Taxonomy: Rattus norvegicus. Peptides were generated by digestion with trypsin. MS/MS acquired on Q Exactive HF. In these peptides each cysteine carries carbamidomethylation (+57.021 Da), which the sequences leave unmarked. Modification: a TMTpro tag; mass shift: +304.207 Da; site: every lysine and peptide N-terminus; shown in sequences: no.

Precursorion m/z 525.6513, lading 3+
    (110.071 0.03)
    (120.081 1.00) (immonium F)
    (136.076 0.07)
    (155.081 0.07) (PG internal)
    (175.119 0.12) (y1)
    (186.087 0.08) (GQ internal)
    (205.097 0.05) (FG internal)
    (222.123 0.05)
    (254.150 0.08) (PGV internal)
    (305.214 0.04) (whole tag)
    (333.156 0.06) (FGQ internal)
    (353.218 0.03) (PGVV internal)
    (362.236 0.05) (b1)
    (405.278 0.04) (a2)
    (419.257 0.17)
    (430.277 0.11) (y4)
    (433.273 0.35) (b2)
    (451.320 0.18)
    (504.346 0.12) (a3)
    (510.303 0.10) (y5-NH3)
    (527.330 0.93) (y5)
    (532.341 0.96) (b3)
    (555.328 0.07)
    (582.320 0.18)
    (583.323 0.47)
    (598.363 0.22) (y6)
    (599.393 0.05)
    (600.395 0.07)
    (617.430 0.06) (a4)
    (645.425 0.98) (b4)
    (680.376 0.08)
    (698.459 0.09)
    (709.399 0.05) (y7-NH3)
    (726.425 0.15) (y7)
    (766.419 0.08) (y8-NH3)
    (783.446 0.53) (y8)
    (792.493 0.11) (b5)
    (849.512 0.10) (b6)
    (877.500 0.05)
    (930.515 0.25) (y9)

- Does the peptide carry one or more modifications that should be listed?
  No, none.

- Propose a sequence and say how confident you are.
  GAVLFGQAPGVVR
Posterior probability: 99%
Other candidates: none in contention

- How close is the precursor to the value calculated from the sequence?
  That is an error of +3.5 ppm, since the calculated m/z is 525.6494.

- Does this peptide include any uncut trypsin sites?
  No missed cleavages.

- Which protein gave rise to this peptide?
  Heat shock protein family A (Hsp70) member 12B (Hspa12b, A0A8I5Y935), residues 543 to 555 (other genes whose proteins hold it: 1).

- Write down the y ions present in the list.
  y1, y4, y5, y6, y7, y8 and y9.